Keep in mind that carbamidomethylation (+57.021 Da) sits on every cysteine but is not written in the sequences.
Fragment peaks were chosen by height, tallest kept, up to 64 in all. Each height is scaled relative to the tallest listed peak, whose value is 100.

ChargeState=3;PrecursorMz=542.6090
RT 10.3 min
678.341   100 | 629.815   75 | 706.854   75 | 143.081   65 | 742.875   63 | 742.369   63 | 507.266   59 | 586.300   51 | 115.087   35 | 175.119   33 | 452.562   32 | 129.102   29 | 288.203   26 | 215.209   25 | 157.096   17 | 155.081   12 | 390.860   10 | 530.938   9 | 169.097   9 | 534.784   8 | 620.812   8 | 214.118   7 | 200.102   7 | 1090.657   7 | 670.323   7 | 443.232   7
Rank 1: AAAGPSSAGAAGGGSGPARR
Conf.: 0.90
Modifications: none | Precursor error: +1.3 ppm | Bonds covered: 9 of 19 | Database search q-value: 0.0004 | Protein match: Thioredoxin-like fold domain-containing protein (FRAAL1524, Q0RQJ4) | Residues: 70-89 | Species: Frankia alni | Neutral mass: 1624.805 Da | Residues the ladder does not order: S7-A8, A11-R19
Annotated peaks: 678.341 [y16^2], 629.815 [y15^2], 706.854 [y17^2], 143.081 [b2], 742.875 [y18^2+i], 742.369 [y18^2], 507.266 [y12^2], 586.300 [y14^2], 115.087 [a2], 175.119 [y1], 155.081 [internal GP], 169.097 [internal PA], 620.812 [y15-H2O^2], 214.118 [b3], 200.102 [internal AAG], 670.323 [b9], 443.232 [y10^2]

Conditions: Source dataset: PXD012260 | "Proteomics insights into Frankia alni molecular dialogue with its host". The sample comes from Frankia alni ACN14a. The sample: strain: ACN14a. enzyme=trypsin. MS used: Q Exactive.